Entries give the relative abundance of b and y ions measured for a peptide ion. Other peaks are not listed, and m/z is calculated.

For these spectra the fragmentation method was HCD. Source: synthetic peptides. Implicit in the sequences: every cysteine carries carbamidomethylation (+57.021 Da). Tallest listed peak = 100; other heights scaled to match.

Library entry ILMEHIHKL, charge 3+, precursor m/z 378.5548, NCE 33
132.102 | 11 y1
227.175 | 11 b2
260.197 | 72 y2
324.203 | 31 y5^2
397.256 | 100 y3
454.245 | 53 y7^2
501.781 | 2 b8^2
510.340 | 28 y4
510.787 | 19 y8^2
624.317 | 17 b5
647.399 | 35 y5
776.441 | 40 y6
907.482 | 24 y7

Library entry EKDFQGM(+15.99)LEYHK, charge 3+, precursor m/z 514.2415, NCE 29
147.113 | 30 y1
224.121 | 2 y3^2
258.145 | 8 b2
284.172 | 35 y2
288.642 | 2 y4^2
324.653 | 27 b5^2
345.184 | 20 y5^2
353.164 | 30 b6^2
373.172 | 16 b3
418.702 | 16 y6^2
426.681 | 13 b7^2
447.235 | 59 y3
511.242 | 6 y8^2
520.240 | 34 b4
576.278 | 87 y4
584.776 | 14 y9^2
642.290 | 19 y10^2
648.299 | 17 b5
689.362 | 100 y5
697.806 | 13 b11^2
705.320 | 77 b6
836.397 | 15 y6
852.356 | 20 b7
893.419 | 51 y7
965.440 | 5 b8
1021.477 | 3 y8
1094.482 | 6 b9
1257.546 | 2 b10

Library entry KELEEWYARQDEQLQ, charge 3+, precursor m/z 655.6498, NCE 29
147.076 | 100 y1
258.145 | 3 b2
260.160 | 28 y2
315.161 | 2 b5^2
371.229 | 3 b3
408.200 | 2 b6^2
489.732 | 1 b7^2
500.271 | 4 b4
603.301 | 3 b9^2
629.314 | 7 b5
667.330 | 3 b10^2
724.844 | 23 b11^2
789.365 | 33 b12^2
815.393 | 8 b6
853.394 | 78 b13^2
854.402 | 19 y13^2
909.936 | 24 b14^2
916.448 | 1 y7
978.457 | 3 b7
987.485 | 1 y8
1049.494 | 2 b8
1448.680 | 2 b11

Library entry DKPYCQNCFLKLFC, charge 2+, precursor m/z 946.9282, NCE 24
179.048 | 24 y1
244.129 | 12 b2
326.117 | 21 y2
439.201 | 10 y3
504.245 | 4 b4
567.296 | 20 y4
663.784 | 3 b10^2
664.276 | 5 b5
680.380 | 5 y5
727.831 | 12 b11^2
784.373 | 76 b12^2
792.334 | 5 b6
825.367 | 100 y12^2
827.448 | 3 y6
857.908 | 100 b13^2
889.415 | 33 y13^2
906.377 | 3 b7
987.479 | 3 y7
1066.408 | 4 b8
1101.522 | 3 y8
1213.476 | 5 b9
1229.581 | 3 y9
1326.561 | 25 b10
1389.611 | 6 y10
1454.656 | 16 b11
1552.675 | 2 y11
1567.740 | 5 b12
1649.727 | 15 y12

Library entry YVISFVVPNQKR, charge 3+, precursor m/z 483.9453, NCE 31
175.119 | 9 y1
263.139 | 32 b2
303.214 | 2 y2
321.688 | 21 y5^2
371.222 | 12 y6^2
376.223 | 2 b3
420.756 | 5 y7^2
463.255 | 1 b4
494.290 | 12 y8^2
537.806 | 21 y9^2
545.315 | 4 y4
594.348 | 19 y10^2
610.324 | 2 b5
642.368 | 100 y5
643.883 | 3 y11^2
741.437 | 27 y6
840.505 | 14 y7
987.573 | 4 y8
1074.605 | 6 y9